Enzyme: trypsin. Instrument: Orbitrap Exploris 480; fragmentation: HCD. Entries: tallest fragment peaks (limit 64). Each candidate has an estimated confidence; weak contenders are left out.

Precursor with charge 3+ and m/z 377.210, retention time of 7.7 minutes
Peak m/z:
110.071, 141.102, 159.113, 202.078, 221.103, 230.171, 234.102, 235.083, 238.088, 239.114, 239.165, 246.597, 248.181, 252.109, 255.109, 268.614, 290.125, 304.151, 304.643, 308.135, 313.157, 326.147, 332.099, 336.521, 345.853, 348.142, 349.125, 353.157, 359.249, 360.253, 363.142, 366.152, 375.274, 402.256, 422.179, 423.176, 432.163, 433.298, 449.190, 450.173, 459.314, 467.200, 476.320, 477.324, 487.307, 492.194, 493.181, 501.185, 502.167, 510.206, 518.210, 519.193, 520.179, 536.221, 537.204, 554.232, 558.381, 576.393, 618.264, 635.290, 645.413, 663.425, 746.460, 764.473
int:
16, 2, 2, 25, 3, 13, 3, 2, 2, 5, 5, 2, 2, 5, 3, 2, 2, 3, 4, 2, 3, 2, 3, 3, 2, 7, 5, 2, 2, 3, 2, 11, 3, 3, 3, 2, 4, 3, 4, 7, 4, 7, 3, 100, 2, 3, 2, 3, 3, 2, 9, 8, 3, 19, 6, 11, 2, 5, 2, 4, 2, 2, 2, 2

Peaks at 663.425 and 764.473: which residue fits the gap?
Taking the difference yields 101.048, in agreement with threonine (T), residue mass 101.048.

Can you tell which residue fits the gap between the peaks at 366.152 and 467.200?
The gap equals 101.048 and corresponds to threonine (T), which has a residue mass of 101.048.

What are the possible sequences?
NNHTSVTK[TMT6plex]
ID confidence: highly likely

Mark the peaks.
110.071 is imm(H); 221.103 is internal HT-H2O; 230.171 is tag ion; 234.102 is b4++; 239.114 is internal HT; 239.165 is y2++; 252.109 is internal NH; 268.614 is b5-H2O++; 308.135 is internal HTS-H2O; 326.147 is internal HTS; 348.142 is b3-H2O; 349.125 is b3-NH3; 353.157 is internal NHT; 359.249 is y1-NH3; 366.152 is b3; 449.190 is b4-H2O; 450.173 is b4-NH3; 459.314 is y2-H2O; 467.200 is b4; 477.324 is y2; 536.221 is b5-H2O; 537.204 is b5-NH3; 554.232 is b5; 558.381 is y3-H2O; 576.393 is y3; 635.290 is b6-H2O; 645.413 is y4-H2O; 663.425 is y4; 746.460 is y5-H2O; 764.473 is y5

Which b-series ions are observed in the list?
b3, b4 and b5.